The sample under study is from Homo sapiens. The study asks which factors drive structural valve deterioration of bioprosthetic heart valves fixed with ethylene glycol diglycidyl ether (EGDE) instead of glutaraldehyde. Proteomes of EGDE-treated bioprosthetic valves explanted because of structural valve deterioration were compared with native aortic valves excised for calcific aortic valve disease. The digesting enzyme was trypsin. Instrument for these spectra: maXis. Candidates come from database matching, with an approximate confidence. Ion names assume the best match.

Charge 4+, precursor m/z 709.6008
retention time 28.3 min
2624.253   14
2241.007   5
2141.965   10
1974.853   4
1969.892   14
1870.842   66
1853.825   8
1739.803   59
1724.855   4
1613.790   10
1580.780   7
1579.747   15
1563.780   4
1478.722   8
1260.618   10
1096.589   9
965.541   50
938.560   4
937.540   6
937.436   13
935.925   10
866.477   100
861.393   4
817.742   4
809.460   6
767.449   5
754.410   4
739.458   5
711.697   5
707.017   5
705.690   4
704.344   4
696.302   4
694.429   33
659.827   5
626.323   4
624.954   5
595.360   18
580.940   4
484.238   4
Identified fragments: 595.360 -> b5, 694.429 -> b6, 704.344 -> y11^2, 861.393 -> y14-18^2, 866.477 -> b7, 935.925 -> y15^2, 937.540 -> a8, 965.541 -> b8, 1096.589 -> b9, 1260.618 -> y10, 1478.722 -> y12, 1579.747 -> y13, 1739.803 -> y14, 1853.825 -> y15-17, 1870.842 -> y15, 1969.892 -> y16, 2141.965 -> y17, 2241.007 -> y18
Putative peptide: LVRPEVD[+57.0215]VMC[+57.0215]TAFHDNEETFLKK - weak, 40%